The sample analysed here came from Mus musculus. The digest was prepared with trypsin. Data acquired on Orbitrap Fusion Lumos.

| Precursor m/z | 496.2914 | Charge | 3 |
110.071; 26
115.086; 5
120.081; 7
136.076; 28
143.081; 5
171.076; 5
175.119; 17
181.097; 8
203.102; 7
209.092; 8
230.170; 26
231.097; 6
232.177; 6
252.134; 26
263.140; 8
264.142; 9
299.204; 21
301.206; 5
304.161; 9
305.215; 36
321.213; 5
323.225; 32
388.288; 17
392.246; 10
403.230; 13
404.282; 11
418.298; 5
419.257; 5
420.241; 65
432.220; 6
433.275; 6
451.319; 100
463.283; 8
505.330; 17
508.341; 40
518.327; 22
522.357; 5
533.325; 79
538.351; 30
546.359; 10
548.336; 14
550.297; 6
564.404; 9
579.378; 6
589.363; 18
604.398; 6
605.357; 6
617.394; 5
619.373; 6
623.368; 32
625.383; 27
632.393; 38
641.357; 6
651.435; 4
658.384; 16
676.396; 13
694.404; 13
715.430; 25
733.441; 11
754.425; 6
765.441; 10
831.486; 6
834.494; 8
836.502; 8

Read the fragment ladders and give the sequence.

Precursor m/z = 496.2914, charge = 3+, neutral mass = 1485.852 Da.

y series, reading in from the C-terminus, initial value water plus a proton (19.018):
y1 451.319: +432.301 = K(+304.21)
y2 538.351: +87.032 = S
y3 625.383: +87.032 = S
y4 754.425: +129.042 = E
Gap between the last y ion and the whole peptide (MH+): 732.43 = a gap (residues unknown)

Start at 1.007 (a proton) and follow the b series from the N-terminus:
b1 420.241: +419.234 = D with the terminal +304.21
b2 533.325: +113.084 = L/I
b3 632.393: +99.068 = V
b4 733.441: +101.048 = T

Match = (tmtpro)-DIVTESSK(tmtpro), mass (calc.) = 1485.854 Da. The ladders do not distinguish L from I.

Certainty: very high
Peaks accounted for:
  451.32 y1 +K(tmtpro)
  538.35 y2 +S
  625.38 y3 +S
  754.43 y4 +E
  420.24 b1 +(tmtpro)-D
  533.33 b2 +I
  632.39 b3 +V
  733.44 b4 +T
  715.43 b4-H2O
  392.25 a1
  505.33 a2
  604.40 a3
  305.22 cleaved tag